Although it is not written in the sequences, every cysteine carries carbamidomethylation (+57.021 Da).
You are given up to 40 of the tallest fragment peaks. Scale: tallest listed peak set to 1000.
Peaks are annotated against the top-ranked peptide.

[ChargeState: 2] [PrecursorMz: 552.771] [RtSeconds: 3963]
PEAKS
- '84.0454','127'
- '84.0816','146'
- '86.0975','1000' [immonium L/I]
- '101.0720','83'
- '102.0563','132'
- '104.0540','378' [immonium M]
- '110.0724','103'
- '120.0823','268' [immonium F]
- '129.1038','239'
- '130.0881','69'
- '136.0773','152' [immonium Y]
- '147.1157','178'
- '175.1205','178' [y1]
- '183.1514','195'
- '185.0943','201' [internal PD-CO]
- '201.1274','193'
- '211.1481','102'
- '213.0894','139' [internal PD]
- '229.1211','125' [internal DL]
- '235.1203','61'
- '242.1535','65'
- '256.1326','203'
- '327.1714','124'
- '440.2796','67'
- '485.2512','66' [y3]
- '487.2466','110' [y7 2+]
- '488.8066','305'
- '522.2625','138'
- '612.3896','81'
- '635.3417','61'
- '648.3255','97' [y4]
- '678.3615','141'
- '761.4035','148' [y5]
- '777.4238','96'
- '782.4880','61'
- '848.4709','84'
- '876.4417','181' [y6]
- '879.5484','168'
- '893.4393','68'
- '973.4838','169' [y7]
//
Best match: MPDLYFYR, very high
Modified residues: none
Formula: C53H73N11O13S
Theoretical neutral mass: 1103.5110 Da
Cleavages seen: 6 of 7
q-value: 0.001
Neutral mass: 1103.527 Da
Peptide ends: one end was not made by the enzyme
Residues whose order the peaks leave open: F6-Y7

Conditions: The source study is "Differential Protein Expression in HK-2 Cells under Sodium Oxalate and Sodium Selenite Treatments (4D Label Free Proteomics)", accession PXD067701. Source organism: Homo sapiens. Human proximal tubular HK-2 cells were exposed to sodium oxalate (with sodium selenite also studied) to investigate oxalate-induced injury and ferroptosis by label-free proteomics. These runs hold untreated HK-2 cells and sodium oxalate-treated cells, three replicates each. Sample details: strain: HK-2; material: cells. The peptides come from proteins digested with trypsin. The peptide ions were fragmented by HCD; the mass spectrometer was Q Exactive.